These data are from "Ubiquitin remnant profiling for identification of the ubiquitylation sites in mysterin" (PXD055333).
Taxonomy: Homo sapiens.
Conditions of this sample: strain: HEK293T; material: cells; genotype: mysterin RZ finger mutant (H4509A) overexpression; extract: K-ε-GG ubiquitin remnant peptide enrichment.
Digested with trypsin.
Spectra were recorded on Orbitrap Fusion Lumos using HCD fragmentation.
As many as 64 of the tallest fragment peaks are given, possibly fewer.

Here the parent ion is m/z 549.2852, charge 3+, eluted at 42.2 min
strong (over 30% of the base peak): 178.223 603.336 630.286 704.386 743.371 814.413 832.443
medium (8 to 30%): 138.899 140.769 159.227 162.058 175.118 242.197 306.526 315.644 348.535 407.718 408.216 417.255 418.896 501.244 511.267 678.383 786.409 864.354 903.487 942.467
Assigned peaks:
ion	m/z
y1	175.118
y2	417.255
y3	603.336
y4	704.386
y5	832.443
y6	903.487
b4	501.244
b5	630.286
b5++	315.644
b6	743.371
b7	814.413
b8	942.467
y5-H2O++	407.718
y5-NH3++	408.216
a7	786.409
Suggested sequence: TRNEELAQTWK[+114.0429]R, 99%
Mods: a diglycine remnant of ubiquitin on K11; Monoisotopic mass: 1644.8332 Da; Bond coverage: 8 of 11; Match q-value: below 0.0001; Protein: Nuclear protein localization protein 4 homolog (NPLOC4, Q8TAT6); Position in protein: 534-545; Protein's organism: Homo sapiens; Precursor neutral mass: 1644.834 Da; Order taken from the database: T1-E4